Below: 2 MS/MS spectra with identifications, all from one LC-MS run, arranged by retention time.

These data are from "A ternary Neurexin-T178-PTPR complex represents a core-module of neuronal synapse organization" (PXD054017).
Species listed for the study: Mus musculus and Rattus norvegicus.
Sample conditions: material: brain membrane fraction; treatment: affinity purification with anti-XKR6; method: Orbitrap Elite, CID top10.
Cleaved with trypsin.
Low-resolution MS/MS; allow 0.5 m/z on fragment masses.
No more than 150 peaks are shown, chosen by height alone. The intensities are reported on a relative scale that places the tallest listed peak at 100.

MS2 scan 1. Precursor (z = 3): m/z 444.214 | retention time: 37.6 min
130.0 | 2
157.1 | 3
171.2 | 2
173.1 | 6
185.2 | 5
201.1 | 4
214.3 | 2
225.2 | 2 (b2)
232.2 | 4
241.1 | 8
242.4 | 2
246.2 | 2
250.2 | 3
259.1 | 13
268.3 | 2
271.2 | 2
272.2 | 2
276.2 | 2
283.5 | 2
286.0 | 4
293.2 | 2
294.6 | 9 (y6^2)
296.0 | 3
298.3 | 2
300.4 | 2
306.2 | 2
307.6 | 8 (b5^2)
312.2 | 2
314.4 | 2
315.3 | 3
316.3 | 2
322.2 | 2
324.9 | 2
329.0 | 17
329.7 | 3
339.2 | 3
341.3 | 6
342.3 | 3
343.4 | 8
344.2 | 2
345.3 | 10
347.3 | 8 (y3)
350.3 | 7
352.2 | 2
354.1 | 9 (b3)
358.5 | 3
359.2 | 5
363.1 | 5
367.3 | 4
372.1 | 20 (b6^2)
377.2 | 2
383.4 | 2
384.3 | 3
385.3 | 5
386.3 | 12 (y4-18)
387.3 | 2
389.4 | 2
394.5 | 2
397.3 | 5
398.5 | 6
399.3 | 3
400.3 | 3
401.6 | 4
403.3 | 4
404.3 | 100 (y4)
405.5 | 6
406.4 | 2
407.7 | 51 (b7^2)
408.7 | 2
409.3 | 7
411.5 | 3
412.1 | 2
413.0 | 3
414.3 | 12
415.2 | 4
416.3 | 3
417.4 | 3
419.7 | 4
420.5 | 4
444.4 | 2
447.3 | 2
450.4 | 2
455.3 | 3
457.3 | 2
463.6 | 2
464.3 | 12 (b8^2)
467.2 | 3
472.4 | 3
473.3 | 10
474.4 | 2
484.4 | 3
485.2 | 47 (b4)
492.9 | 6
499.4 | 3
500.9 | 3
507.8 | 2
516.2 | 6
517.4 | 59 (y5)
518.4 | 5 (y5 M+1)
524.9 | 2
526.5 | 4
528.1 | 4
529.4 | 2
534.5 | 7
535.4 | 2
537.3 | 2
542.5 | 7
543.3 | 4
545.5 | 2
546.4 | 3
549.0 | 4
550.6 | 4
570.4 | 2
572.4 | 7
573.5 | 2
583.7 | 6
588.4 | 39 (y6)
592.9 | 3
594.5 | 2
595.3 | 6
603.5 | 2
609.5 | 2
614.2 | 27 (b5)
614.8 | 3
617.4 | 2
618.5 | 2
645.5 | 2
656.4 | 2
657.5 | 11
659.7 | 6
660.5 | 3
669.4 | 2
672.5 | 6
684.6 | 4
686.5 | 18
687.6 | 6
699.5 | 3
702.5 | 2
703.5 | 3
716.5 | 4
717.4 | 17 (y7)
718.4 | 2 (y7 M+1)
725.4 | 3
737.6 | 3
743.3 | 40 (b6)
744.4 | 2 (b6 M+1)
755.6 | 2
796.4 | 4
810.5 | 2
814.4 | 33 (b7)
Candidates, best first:
1. HSEMEEAIGTVK, probability 99%

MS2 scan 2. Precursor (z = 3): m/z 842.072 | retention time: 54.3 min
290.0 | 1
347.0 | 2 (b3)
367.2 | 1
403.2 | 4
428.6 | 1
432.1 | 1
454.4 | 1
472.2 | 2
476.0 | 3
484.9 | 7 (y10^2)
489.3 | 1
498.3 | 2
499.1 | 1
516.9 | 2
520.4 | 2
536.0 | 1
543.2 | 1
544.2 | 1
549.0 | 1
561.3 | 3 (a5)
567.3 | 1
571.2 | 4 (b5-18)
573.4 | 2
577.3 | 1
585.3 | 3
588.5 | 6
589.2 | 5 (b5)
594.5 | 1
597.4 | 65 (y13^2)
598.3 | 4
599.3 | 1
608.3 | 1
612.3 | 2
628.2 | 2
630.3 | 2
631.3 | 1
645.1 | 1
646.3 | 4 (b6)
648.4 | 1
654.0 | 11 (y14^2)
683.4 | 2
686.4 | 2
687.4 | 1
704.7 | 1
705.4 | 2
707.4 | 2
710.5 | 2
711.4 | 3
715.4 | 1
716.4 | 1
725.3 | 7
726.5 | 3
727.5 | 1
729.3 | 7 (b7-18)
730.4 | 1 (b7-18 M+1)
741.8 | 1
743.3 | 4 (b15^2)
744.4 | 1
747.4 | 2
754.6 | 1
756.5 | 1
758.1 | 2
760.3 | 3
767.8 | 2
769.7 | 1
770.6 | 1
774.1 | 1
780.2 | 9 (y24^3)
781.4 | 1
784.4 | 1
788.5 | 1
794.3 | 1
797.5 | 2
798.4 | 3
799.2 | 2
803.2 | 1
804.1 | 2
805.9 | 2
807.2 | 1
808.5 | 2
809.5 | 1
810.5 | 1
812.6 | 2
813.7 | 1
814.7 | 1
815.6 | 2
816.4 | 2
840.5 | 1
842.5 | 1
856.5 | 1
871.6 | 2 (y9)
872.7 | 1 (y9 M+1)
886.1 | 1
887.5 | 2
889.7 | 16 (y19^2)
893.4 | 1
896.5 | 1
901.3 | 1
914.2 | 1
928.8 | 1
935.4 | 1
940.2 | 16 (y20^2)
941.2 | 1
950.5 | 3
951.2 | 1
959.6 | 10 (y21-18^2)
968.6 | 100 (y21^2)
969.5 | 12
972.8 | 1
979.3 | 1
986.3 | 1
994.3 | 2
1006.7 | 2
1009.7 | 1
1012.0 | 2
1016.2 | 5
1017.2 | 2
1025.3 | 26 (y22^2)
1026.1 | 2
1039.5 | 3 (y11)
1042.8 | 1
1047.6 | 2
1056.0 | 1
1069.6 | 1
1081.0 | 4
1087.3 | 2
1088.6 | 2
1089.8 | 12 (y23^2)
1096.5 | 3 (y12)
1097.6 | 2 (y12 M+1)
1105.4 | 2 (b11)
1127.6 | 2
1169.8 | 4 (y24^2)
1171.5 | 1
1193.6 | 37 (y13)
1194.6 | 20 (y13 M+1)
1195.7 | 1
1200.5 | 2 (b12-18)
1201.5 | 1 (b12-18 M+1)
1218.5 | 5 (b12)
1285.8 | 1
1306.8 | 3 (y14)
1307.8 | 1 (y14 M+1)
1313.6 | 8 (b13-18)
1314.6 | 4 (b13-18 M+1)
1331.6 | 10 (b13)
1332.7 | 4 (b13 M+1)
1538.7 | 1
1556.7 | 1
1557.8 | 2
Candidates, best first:
1. GEC[+57.0215]ELGTSGDVLLPGAPSTGHGLGDK, probability 99%